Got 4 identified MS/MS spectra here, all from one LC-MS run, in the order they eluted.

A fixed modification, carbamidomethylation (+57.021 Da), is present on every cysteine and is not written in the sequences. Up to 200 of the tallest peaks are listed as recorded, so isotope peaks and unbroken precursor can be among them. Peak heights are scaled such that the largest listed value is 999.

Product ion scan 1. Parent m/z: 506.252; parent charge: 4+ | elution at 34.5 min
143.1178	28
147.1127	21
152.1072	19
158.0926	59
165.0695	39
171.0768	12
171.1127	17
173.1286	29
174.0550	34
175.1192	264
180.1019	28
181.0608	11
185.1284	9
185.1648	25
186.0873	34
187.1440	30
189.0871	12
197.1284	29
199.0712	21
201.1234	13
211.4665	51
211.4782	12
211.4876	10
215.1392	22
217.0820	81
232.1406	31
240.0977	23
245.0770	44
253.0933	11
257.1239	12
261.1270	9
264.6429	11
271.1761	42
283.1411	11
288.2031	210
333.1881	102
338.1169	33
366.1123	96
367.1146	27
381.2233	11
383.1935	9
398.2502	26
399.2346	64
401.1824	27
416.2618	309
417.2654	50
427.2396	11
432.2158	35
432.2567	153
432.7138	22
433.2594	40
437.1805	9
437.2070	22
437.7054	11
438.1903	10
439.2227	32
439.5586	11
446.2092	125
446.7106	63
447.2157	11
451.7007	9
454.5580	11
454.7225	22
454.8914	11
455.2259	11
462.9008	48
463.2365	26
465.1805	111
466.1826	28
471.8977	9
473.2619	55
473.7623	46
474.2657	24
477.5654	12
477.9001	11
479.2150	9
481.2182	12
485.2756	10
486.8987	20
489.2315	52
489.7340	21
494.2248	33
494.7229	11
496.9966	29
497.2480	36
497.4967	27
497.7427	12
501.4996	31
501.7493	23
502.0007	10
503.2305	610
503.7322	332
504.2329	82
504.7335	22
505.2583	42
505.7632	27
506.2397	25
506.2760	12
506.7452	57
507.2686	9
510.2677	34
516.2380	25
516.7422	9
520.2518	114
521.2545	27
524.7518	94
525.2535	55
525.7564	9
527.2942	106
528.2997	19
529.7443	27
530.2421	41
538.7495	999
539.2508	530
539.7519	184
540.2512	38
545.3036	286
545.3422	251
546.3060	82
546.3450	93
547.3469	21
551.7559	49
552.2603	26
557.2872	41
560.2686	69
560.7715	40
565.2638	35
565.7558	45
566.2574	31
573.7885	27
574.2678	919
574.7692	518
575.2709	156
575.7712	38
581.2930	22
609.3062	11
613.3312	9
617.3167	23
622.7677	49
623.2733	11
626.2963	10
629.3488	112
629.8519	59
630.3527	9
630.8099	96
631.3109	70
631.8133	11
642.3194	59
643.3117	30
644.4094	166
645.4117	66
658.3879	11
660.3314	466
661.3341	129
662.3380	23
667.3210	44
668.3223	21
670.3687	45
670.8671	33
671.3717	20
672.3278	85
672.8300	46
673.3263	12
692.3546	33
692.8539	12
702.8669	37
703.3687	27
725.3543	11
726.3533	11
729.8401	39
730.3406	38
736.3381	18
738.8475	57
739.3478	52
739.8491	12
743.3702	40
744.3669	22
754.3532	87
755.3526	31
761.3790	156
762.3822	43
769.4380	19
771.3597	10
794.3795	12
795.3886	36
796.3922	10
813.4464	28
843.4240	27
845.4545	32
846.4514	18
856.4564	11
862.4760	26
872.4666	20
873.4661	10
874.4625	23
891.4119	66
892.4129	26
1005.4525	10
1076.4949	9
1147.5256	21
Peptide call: TRFDFSHNAALTDEQIR via the M+1 peak, very strong, 99%
Modifications: none
Theoretical neutral mass: 2019.9763 Da
Bonds covered: 13 of 16
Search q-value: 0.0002
Taxon: Cupriavidus necator
Observed mass: 2020.979 Da (M+1 peak)
Residues the ladder does not order: T1-D4
Fragment assignments:
175.1192 y1+
288.2031 y2+
416.2618 y3+
545.3036 y4+
660.3314 y5+
761.3790 y6+
874.4625 y7+
520.2518 b4+
667.3210 b5+
754.3532 b6+
891.4119 b7+
446.2092 b7++
1005.4525 b8+
503.2305 b8++
1076.4949 b9+
538.7495 b9++
1147.5256 b10+
574.2678 b10++
630.8099 b11++
454.5580 b12+++
738.8475 b13++
158.0926 y1-NH3+
271.1761 y2-NH3+
398.2502 y3-H2O+
399.2346 y3-NH3+
527.2942 y4-H2O+
264.6429 y4-NH3++
642.3194 y5-H2O+
743.3702 y6-H2O+
856.4564 y7-H2O+
736.3381 b6-H2O+
437.2070 b7-H2O++
494.2248 b8-H2O++
529.7443 b9-H2O++
565.2638 b10-H2O++
565.7558 b10-NH3++
672.3278 b12-H2O++
729.8401 b13-H2O++
726.3533 a6+
501.4996 prec-H2O++++
501.7493 prec-NH3++++
185.1284 internal AL
186.0873 internal NA
187.1440 internal LT-CO
189.0871 internal TD-CO
197.1284 internal LT-H2O
199.0712 internal TD-H2O
215.1392 internal LT
217.0820 internal TD
245.0770 internal DE
257.1239 internal NAA
417.2654 y3+ M+1
437.7054 b7-H2O++ M+1
446.7106 b7++ M+1
447.2157 b7++ M+2
454.8914 b12+++ M+1
455.2259 b12+++ M+2
494.7229 b8-H2O++ M+1
502.0007 prec-NH3++++ M+1
503.7322 b8++ M+1
504.2329 b8++ M+2
504.7335 b8++ M+3
521.2545 b4+ M+1
528.2997 y4-H2O+ M+1
530.2421 b9-H2O++ M+1
539.2508 b9++ M+1
539.7519 b9++ M+2
540.2512 b9++ M+3
546.3060 y4+ M+1
566.2574 b10-NH3++ M+1
574.7692 b10++ M+1
575.2709 b10++ M+2
575.7712 b10++ M+3
631.3109 b11++ M+1
631.8133 b11++ M+2
661.3341 y5+ M+1
662.3380 y5+ M+2
668.3223 b5+ M+1
672.8300 b12-H2O++ M+1
673.3263 b12-H2O++ M+2
730.3406 b13-H2O++ M+1
739.3478 b13++ M+1
739.8491 b13++ M+2
744.3669 y6-H2O+ M+1
755.3526 b6+ M+1
762.3822 y6+ M+1
892.4129 b7+ M+1

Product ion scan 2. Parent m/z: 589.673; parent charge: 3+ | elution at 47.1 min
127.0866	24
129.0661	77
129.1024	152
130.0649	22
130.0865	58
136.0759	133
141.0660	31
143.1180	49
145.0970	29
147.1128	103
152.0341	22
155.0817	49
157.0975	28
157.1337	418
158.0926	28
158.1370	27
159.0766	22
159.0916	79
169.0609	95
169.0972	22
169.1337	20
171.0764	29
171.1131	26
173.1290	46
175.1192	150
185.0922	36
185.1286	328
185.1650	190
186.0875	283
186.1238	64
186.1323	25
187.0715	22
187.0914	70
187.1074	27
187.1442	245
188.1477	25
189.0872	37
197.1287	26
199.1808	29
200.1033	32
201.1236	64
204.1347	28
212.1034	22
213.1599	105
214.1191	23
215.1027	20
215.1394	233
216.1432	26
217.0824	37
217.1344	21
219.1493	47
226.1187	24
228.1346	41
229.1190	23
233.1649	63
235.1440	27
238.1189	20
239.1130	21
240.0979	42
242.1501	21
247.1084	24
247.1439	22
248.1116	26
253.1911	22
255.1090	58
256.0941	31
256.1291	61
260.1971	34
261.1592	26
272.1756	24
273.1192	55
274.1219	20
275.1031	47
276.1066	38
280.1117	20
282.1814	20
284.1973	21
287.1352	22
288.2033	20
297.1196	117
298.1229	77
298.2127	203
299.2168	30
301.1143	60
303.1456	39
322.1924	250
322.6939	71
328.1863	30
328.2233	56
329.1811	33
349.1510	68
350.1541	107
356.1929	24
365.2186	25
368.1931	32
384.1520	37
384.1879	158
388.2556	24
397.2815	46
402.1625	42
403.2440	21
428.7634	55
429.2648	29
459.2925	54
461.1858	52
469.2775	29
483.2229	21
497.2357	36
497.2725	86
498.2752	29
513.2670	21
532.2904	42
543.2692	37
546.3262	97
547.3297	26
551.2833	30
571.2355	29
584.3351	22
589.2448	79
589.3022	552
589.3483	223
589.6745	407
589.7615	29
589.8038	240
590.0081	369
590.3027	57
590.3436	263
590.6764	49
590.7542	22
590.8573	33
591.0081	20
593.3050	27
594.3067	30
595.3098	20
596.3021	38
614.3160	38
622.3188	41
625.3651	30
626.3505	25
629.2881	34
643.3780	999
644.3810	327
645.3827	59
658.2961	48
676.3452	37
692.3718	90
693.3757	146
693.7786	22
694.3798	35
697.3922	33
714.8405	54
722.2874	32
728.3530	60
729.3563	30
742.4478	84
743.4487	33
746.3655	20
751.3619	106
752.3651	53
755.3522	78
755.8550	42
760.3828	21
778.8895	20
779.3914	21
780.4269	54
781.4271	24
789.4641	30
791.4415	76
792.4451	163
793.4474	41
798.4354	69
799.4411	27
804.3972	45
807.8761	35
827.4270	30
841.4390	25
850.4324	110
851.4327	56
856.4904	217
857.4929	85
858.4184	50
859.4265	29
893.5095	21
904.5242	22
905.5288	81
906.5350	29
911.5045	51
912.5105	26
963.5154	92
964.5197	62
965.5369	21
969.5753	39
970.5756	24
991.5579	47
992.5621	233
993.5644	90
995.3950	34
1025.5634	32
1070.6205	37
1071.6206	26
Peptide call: AILVN[Deamidated]GQTLNVPSAQIK, strong, 95%
Modifications: deamidation on N5
Theoretical neutral mass: 1765.9938 Da
Bonds covered: 13 of 16
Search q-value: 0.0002
Taxon: Cupriavidus necator
Observed mass: 1765.997 Da
Residues the ladder does not order: A1-I2, N5-Q7
Fragment assignments:
147.1128 y1+
260.1971 y2+
388.2556 y3+
459.2925 y4+
546.3262 y5+
643.3780 y6+
322.1924 y6++
742.4478 y7+
856.4904 y8+
969.5753 y9+
1070.6205 y10+
185.1286 b2+
298.2127 b3+
397.2815 b4+
697.3922 b7+
798.4354 b8+
1025.5634 b10+
129.1024 y1-H2O+
130.0865 y1-NH3+
625.3651 y6-H2O+
626.3505 y6-NH3+
780.4269 b8-H2O+
893.5095 b9-H2O+
157.1337 a2+
589.6745 prec+++
238.1189 internal PSA-H2O
256.1291 internal PSA
287.1352 internal GQT
301.1143 internal N[Deamidated]GQ
328.1863 internal LVN[Deamidated]
329.1811 internal TLN
384.1879 internal PSAQ
402.1625 internal N[Deamidated]GQT
497.2725 internal PSAQI
158.1370 a2+ M+1
299.2168 b3+ M+1
322.6939 y6++ M+1
498.2752 internal PSAQI M+1
547.3297 y5+ M+1
590.0081 prec+++ M+1
590.3436 prec+++ M+2
590.6764 prec+++ M+3
644.3810 y6+ M+1
645.3827 y6+ M+2
743.4487 y7+ M+1
781.4271 b8-H2O+ M+1
799.4411 b8+ M+1
857.4929 y8+ M+1
970.5756 y9+ M+1
1071.6206 y10+ M+1

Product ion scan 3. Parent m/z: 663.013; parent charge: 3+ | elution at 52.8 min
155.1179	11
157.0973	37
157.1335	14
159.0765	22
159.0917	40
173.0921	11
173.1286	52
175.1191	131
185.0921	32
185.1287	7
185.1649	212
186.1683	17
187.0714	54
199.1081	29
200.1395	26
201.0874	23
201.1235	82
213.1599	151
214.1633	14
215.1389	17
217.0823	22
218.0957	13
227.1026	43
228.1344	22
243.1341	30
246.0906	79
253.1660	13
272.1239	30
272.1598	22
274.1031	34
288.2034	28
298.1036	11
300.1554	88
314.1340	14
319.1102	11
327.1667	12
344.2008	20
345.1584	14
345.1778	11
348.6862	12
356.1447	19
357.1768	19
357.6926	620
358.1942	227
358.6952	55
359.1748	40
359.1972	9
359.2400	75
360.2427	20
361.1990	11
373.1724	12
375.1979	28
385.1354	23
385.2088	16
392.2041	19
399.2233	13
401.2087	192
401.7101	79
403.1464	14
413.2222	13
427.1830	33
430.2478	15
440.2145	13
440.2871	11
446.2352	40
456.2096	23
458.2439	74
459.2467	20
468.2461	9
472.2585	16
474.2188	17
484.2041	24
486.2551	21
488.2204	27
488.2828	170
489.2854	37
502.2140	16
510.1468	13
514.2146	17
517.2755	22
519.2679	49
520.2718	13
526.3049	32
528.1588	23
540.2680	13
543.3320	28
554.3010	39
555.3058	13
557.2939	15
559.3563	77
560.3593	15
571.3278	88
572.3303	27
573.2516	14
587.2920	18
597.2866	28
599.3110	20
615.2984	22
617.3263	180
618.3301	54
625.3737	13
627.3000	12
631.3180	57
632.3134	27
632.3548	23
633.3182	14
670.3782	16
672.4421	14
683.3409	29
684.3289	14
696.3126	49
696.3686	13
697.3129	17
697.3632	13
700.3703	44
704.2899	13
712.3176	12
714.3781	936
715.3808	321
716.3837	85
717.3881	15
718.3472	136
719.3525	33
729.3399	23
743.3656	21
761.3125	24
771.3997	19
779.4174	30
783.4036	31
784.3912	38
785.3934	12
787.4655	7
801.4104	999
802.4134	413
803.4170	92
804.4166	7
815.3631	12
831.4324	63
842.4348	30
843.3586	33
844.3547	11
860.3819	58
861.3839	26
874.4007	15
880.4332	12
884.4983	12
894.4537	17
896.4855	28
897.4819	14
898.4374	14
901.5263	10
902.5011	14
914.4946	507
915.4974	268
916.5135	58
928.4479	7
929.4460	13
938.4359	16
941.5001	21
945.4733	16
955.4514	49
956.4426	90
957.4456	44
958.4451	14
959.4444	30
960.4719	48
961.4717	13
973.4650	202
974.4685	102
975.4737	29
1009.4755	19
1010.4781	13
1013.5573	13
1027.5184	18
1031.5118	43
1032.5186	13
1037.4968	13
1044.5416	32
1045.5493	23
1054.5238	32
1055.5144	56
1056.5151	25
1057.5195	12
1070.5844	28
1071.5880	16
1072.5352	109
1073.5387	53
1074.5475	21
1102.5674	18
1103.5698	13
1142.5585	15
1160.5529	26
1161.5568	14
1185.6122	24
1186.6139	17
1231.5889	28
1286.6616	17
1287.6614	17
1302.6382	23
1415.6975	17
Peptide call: LVMNIETDGVISPEEAIR via the M+1 peak, very strong, 99%
Modifications: none
Theoretical neutral mass: 1985.0139 Da
Bonds covered: 16 of 17
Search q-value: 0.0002
Taxon: Cupriavidus necator
Observed mass: 1986.017 Da (M+1 peak)
Residues the ladder does not order: L1-V2
Fragment assignments:
175.1191 y1+
288.2034 y2+
359.2400 y3+
488.2828 y4+
617.3263 y5+
714.3781 y6+
357.6926 y6++
401.2087 y7++
914.4946 y8+
1013.5573 y9+
1070.5844 y10+
1286.6616 y12+
1415.6975 y13+
213.1599 b2+
344.2008 b3+
458.2439 b4+
571.3278 b5+
700.3703 b6+
801.4104 b7+
973.4650 b9+
1072.5352 b10+
1185.6122 b11+
599.3110 y5-H2O+
696.3686 y6-H2O+
348.6862 y6-H2O++
392.2041 y7-H2O++
896.4855 y8-H2O+
554.3010 b5-NH3+
683.3409 b6-NH3+
783.4036 b7-H2O+
784.3912 b7-NH3+
898.4374 b8-H2O+
955.4514 b9-H2O+
956.4426 b9-NH3+
1054.5238 b10-H2O+
1055.5144 b10-NH3+
185.1649 a2+
430.2478 a4+
543.3320 a5+
945.4733 a9+
1044.5416 a10+
157.0973 internal GV
157.1335 internal AI-CO
173.0921 internal EA-CO
173.1286 internal IS-CO
185.0921 internal SP
185.1287 internal AI
199.1081 internal PE-CO
200.1395 internal NI-CO
201.0874 internal EA
201.1235 internal IS
215.1389 internal IE-CO
217.0823 internal TD
218.0957 internal MN-CO
227.1026 internal PE
228.1344 internal NI
243.1341 internal IE
246.0906 internal MN
272.1239 internal DGV
274.1031 internal TDG
314.1340 internal SPE
345.1584 internal VMN
356.1447 internal PEE
357.1768 internal NIE
359.1748 internal MNI
373.1724 internal TDGV
385.2088 internal DGVI
403.1464 internal ETDG
427.1830 internal PEEA
488.2204 internal MNIE
540.2680 internal PEEAI
186.1683 a2+ M+1
214.1633 b2+ M+1
358.1942 y6++ M+1
358.6952 y6++ M+2
359.1972 y6++ M+3
360.2427 y3+ M+1
401.7101 y7++ M+1
459.2467 b4+ M+1
489.2854 y4+ M+1
555.3058 b5-NH3+ M+1
572.3303 b5+ M+1
618.3301 y5+ M+1
715.3808 y6+ M+1
716.3837 y6+ M+2
717.3881 y6+ M+3
785.3934 b7-NH3+ M+1
802.4134 b7+ M+1
803.4170 b7+ M+2
804.4166 b7+ M+3
897.4819 y8-H2O+ M+1
915.4974 y8+ M+1
957.4456 b9-NH3+ M+1
958.4451 b9-NH3+ M+2
974.4685 b9+ M+1
975.4737 b9+ M+2
1045.5493 a10+ M+1
1056.5151 b10-NH3+ M+1
1057.5195 b10-NH3+ M+2
1071.5880 y10+ M+1
1073.5387 b10+ M+1
1074.5475 b10+ M+2
1186.6139 b11+ M+1
1287.6614 y12+ M+1

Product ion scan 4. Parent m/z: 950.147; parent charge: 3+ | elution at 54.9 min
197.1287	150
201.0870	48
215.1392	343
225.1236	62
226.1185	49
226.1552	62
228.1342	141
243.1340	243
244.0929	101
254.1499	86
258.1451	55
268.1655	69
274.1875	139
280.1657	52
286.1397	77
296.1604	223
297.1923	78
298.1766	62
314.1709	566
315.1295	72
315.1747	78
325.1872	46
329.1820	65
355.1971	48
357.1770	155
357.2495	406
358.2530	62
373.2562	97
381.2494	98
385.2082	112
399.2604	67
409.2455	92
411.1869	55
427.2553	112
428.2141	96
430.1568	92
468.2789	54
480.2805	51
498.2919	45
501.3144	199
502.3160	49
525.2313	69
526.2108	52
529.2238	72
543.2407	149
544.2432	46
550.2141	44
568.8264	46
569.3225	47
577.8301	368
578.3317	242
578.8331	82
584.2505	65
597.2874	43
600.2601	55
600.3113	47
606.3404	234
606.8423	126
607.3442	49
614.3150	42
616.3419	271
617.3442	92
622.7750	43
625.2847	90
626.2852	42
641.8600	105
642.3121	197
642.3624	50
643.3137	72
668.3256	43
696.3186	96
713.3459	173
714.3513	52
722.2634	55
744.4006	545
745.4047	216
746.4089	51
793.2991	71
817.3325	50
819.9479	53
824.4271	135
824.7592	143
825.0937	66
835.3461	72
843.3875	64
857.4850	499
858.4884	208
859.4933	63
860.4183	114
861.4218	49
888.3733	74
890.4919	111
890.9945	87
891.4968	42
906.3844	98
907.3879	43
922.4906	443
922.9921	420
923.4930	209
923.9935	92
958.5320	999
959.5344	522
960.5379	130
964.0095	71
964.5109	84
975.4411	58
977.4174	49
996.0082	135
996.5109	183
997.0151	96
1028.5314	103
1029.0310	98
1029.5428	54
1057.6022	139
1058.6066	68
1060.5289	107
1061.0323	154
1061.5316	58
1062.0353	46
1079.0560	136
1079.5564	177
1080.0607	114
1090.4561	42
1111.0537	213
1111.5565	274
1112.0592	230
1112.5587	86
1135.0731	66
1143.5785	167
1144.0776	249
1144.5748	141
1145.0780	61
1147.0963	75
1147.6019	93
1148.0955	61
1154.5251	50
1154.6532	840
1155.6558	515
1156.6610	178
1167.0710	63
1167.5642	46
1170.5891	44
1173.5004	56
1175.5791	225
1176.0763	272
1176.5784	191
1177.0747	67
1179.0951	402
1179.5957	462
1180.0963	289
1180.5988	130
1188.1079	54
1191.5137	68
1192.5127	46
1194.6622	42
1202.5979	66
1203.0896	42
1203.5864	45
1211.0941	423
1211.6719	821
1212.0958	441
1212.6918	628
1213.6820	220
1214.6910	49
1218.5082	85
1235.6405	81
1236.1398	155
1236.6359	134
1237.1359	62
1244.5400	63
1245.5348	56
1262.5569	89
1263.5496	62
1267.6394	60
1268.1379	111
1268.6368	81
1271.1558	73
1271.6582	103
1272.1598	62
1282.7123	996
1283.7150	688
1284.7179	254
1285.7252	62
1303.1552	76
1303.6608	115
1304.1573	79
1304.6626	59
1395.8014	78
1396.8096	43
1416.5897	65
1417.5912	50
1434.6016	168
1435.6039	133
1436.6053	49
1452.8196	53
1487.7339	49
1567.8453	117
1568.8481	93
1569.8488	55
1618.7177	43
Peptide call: LNEADVAFDDTANGISAAVTLQDQLVR via the M+2 peak, strong, 85%; or none of these, very weak, 15%
Modifications: none
Theoretical neutral mass: 2845.4094 Da
Bonds covered: 11 of 26
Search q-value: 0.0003
Observed mass: 2847.419 Da (M+2 peak)
Residues the ladder does not order: L1-N2, D10-T11, N13-L25, V26-R27
Fragment assignments:
274.1875 y2+
228.1342 b2+
357.1770 b3+
428.2141 b4+
543.2407 b5+
642.3121 b6+
713.3459 b7+
860.4183 b8+
975.4411 b9+
1191.5137 b11+
1262.5569 b12+
1282.7123 y12-H2O+
641.8600 y12-H2O++
1395.8014 y13-H2O+
1452.8196 y14-H2O+
1567.8453 y15-NH3+
819.9479 y16-NH3++
411.1869 b4-NH3+
525.2313 b5-H2O+
526.2108 b5-NH3+
625.2847 b6-NH3+
696.3186 b7-NH3+
843.3875 b8-NH3+
1173.5004 b11-H2O+
1244.5400 b12-H2O+
1416.5897 b14-NH3+
329.1820 a3+
614.3150 a6+
258.1451 internal GIS
286.1397 internal ADV
315.1295 internal NEA
430.1568 internal NEAD
544.2432 b5+ M+1
626.2852 b6-NH3+ M+1
642.3624 y12-H2O++ M+1
643.3137 b6+ M+1
714.3513 b7+ M+1
861.4218 b8+ M+1
1192.5127 b11+ M+1
1245.5348 b12-H2O+ M+1
1263.5496 b12+ M+1
1283.7150 y12-H2O+ M+1
1284.7179 y12-H2O+ M+2
1285.7252 y12-H2O+ M+3
1396.8096 y13-H2O+ M+1
1417.5912 b14-NH3+ M+1
1568.8481 y15-NH3+ M+1
1569.8488 y15-NH3+ M+2

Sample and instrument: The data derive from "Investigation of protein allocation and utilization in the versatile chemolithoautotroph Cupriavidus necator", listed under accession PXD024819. Origin (species): Cupriavidus necator H16. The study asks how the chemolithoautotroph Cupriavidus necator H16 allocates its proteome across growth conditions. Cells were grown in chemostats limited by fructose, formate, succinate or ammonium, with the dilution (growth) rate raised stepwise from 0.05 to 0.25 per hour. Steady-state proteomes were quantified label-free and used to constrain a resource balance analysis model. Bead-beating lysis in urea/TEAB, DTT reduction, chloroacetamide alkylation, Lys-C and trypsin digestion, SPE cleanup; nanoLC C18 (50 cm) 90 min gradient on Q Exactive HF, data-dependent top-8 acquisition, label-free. Recorded for this sample: strain: H16 (DSM 428); genome: GCA_000009285.2; material: whole cells; setting: chemostat steady state; medium: minimal medium, ammonium limitation (fructose carbon source); dilution rate: 0.25 per hour. Enzyme used for proteolysis: trypsin. The instrument was Q Exactive HF, and the fragmentation method was HCD.